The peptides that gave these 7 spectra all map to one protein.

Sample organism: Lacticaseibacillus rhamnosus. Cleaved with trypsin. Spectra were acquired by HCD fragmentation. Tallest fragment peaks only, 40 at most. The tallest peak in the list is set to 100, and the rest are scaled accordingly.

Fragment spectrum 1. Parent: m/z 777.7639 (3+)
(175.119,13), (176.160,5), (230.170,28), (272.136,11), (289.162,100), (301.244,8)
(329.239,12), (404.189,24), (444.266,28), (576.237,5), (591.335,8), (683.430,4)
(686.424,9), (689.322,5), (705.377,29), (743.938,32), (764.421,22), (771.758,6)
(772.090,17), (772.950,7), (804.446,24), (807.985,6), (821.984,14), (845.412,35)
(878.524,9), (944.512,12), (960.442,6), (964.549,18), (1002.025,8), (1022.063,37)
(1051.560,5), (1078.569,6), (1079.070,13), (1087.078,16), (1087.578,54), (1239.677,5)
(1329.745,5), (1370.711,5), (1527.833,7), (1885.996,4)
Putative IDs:
- (tmt)-VDFNVPIK(tmt)DGVIGDDNR, 0.99
Peak identities: {"y2": 289.16, "b15++": 1022.06, "y8": 845.41, "b9++": 743.94, "b4": 705.38, "b2": 444.27, "tag ion": 230.17, "b5": 804.45, "y3": 404.19, "y12++": 764.42, "b14++": 964.55, "precursor-NH3+++": 772.09, "b11++": 821.98, "y1": 175.12, "b1": 329.24, "y15++": 944.51, "y2-NH3": 272.14, "b8++": 686.42, "b12++": 878.52, "y16++": 1002.03, "b3": 591.34, "a1": 301.24, "y12": 1527.83, "precursor-H2O+++": 771.76, "y9": 960.44, "y6": 689.32, "y5": 576.24, "internal PIK(tmt)D": 683.43}

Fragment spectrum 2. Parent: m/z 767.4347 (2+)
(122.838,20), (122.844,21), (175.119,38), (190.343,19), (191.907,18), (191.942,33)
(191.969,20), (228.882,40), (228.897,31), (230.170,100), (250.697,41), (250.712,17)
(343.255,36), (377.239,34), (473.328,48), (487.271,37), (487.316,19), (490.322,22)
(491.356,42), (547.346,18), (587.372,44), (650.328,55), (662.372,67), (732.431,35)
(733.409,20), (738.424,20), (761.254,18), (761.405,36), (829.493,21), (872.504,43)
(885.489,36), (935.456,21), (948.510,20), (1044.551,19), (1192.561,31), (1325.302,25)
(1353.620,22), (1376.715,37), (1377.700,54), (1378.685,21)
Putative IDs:
- (tmt)-FLGDAVDNPK(tmt), 0.99
Peak identities: {"tag ion": 230.17, "b4": 662.37, "y2": 473.33, "y3": 587.37, "y6": 872.50, "b1": 377.24, "b2": 490.32, "b5": 733.41, "y8": 1044.55, "b3": 547.35}

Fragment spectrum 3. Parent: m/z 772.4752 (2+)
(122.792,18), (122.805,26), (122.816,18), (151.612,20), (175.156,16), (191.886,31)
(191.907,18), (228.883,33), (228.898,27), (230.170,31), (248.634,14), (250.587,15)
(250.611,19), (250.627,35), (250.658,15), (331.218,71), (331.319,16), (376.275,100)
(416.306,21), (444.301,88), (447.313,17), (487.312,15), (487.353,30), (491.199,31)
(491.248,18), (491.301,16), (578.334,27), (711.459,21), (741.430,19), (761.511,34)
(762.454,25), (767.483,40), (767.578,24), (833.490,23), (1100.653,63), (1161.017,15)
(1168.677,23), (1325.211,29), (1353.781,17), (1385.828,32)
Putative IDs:
- (tmt)-TLPGIAAISDK(tmt), 0.99
Peak identities: {"y1": 376.28, "b2": 444.30, "b1": 331.22, "y9": 1100.65, "tag ion": 230.17, "y3": 578.33, "y5": 762.45, "y6": 833.49, "b10": 1168.68, "b5": 711.46, "a2": 416.31, "y2": 491.30}

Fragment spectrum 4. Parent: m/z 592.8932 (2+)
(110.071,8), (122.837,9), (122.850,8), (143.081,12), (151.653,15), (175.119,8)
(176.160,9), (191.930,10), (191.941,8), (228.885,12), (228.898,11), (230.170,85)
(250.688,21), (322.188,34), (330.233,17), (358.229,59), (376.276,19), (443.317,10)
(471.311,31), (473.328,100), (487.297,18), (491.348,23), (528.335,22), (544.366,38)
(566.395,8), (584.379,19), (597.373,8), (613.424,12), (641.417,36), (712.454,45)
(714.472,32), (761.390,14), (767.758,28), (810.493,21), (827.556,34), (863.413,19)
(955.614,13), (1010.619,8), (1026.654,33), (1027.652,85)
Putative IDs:
- (tmt)-QLGIAPK(tmt), 0.99
Peak identities: {"y2": 473.33, "tag ion": 230.17, "b1": 358.23, "b5": 712.45, "y3": 544.37, "b4": 641.42, "y6": 827.56, "y5": 714.47, "b2": 471.31, "b3": 528.34, "precursor-NH3++": 584.38, "y1": 376.28, "a1": 330.23, "a4": 613.42, "a2": 443.32}

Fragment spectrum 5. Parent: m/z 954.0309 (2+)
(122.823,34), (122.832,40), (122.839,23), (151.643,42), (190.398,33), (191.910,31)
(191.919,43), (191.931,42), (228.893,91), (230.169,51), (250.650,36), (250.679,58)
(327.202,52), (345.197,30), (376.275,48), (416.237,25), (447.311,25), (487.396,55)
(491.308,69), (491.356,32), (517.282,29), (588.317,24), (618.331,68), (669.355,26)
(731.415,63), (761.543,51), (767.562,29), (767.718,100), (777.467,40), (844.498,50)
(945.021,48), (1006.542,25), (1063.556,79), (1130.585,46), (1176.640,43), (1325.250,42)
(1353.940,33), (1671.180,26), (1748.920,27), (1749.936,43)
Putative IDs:
- (tmt)-DATTIIGGGDSTAAAK(tmt), 0.99
Peak identities: {"y10": 1063.56, "b4": 618.33, "b5": 731.42, "tag ion": 230.17, "b6": 844.50, "precursor-H2O++": 945.02, "y1": 376.28, "b10": 1130.59, "y11": 1176.64, "y6": 777.47, "b1": 345.20, "b3": 517.28, "y2": 447.31, "y9": 1006.54, "b2": 416.24}

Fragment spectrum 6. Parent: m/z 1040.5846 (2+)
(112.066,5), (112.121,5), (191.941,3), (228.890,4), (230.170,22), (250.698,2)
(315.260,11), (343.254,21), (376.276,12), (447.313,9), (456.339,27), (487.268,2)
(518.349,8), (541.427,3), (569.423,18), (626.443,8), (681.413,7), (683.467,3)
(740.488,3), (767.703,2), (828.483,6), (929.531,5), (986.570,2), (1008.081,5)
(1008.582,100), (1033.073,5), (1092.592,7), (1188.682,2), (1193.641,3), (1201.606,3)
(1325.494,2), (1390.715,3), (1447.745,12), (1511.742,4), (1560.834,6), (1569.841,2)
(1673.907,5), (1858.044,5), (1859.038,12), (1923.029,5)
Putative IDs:
- (tmt)-ILIGGGM(ox)TYTFYAAK(tmt), 0.99
Peak identities: {"precursor-CH4SO++": 1008.58, "b2": 456.34, "tag ion": 230.17, "b1": 343.25, "b3": 569.42, "y12-CH4SO": 1447.75, "y1": 376.28, "a1": 315.26, "y2": 447.31, "y3": 518.35, "b4": 626.44, "y7": 1092.59, "y4": 681.41, "y5": 828.48, "y13-CH4SO": 1560.83, "y6": 929.53, "y14-CH4SO": 1673.91, "y12": 1511.74, "y11-CH4SO": 1390.72, "a3": 541.43, "y8": 1193.64, "b5": 683.47, "b6": 740.49, "b10-CH4SO": 1188.68}

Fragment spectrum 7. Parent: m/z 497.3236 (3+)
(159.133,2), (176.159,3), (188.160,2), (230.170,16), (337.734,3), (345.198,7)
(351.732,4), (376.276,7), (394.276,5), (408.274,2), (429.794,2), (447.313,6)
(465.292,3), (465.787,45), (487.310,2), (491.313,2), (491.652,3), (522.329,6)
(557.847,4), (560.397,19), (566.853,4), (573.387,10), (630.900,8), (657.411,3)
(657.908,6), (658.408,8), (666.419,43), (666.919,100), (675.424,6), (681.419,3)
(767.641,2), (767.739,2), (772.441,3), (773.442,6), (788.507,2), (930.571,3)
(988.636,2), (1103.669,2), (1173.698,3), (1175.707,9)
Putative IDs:
- (tmt)-DK(tmt)IDLAK(tmt), 0.99
Peak identities: {"b4++": 465.79, "y3": 560.40, "tag ion": 230.17, "y6++": 573.39, "y1": 376.28, "b1": 345.20, "y2": 447.31, "y4": 675.42, "b5++": 522.33, "b6++": 557.85, "b2++": 351.73, "b4": 930.57, "precursor-NH3+++": 491.65, "y4-H2O": 657.41, "b3++": 408.27, "y5": 788.51}

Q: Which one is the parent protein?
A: Phosphoglycerate kinase (pgk, A0A0E3D3P6).

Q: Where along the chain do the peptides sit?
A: VDFNVPIKDGVIGDDNR (20-36), FLGDAVDNPK (183-192), ILIGGGMTYTFYAAK (221-235), DKIDLAK (247-253), DATTIIGGGDSTAAAK (345-360), QLGIAPK (361-367), TLPGIAAISDK (386-396).

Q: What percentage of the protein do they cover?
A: In residues: 83 of 396, or 21%.